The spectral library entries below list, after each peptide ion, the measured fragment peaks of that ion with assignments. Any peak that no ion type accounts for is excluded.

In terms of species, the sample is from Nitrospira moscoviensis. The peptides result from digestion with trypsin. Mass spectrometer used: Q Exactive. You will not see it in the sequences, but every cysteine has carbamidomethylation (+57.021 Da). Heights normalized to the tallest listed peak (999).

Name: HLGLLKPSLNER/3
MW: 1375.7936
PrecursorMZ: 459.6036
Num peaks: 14
110.07 999 imm H
175.12 456 y1
223.15 503 a2
251.15 377 b2
284.19 154 internal LGL
308.17 191 b3
358.19 199 y6++
393.26 173 a4
421.25 309 b4
506.34 88 a5
531.28 153 y4
534.34 96 b5
618.32 417 y5
715.37 877 y6
Conf.: high

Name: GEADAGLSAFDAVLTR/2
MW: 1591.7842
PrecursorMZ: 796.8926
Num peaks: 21
120.08 85 imm F
129.07 60 internal AG
159.08 259 a2
175.12 280 y1
187.07 780 b2
244.09 177 internal DAG
258.11 326 b3
276.17 87 y2
315.13 132 internal ADAG
355.12 103 b4-H2O
373.13 207 b4
389.25 195 y3
488.32 95 y4
559.35 570 y5
674.38 207 y6
821.45 270 y7
892.49 329 y8
979.51 999 y9
1092.60 196 y10
1149.61 528 y11
1220.66 172 y12
Conf.: high

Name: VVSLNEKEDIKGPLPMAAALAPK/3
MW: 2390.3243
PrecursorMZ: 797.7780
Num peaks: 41
171.15 901 a2
173.13 171 internal SL-CO
183.15 102 internal PL-CO
187.11 46 internal VS
199.14 377 b2
201.10 52 internal PM-CO
201.12 73 internal SL
211.14 55 internal PL
226.15 198 y2-H2O
229.10 91 internal PM
244.09 87 internal NE
244.16 999 y2
268.16 238 b3-H2O
286.17 260 b3
300.14 114 internal PMA
315.16 61 internal SLN
315.20 199 y3
327.20 44 internal AAAL
371.17 114 internal PMAA
381.25 47 b4-H2O
396.26 87 internal IKGP
428.28 75 y4
435.25 200 y9++
442.21 163 internal PMAAA
444.21 66 internal SLNE
486.26 45 internal KEDI
499.32 45 y5
555.29 207 b10-H2O++
570.36 54 y6
632.88 72 y13++
641.40 109 y7
689.41 55 y14++
772.44 67 y8
869.49 554 y9
940.01 42 y18++
1014.50 180 b9
1079.63 109 y11
1097.09 77 y21++
1127.59 103 b10
1136.64 289 y12
1264.74 54 y13
Conf.: high